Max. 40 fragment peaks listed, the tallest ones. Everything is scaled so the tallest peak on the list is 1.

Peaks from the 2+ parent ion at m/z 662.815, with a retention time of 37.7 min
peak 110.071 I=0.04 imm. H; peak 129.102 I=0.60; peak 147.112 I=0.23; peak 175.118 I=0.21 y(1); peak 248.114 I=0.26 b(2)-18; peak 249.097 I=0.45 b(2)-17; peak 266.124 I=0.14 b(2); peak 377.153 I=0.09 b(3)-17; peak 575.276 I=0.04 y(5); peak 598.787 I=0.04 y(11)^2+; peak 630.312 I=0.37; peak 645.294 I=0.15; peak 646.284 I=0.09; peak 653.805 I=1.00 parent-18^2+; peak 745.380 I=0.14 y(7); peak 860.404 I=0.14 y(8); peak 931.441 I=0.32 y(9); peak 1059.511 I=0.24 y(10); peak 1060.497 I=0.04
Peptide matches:
  QHQADAVAEAER (confidence 0.99)
PTMs: none; Molecular formula: C53H85N19O21; Monoisotopic mass: 1323.6167 Da; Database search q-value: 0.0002; Protein: Uncharacterized protein (PP_2224, Q88KR6); Protein positions: 17-28; Organism: Pseudomonas putida

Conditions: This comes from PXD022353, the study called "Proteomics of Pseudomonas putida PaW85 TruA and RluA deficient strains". Organism: Pseudomonas putida KT2440. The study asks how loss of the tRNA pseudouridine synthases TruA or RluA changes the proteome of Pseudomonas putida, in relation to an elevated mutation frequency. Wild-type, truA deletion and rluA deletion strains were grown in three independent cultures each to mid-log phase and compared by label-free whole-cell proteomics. The sample: strain: PaW85 (KT2440 isogenic); material: whole cells; genotype: rluA deletion; medium: M9 glucose + casamino acids; time: mid-log phase. The protease here was trypsin. The mass spectrometer was LTQ Orbitrap XL.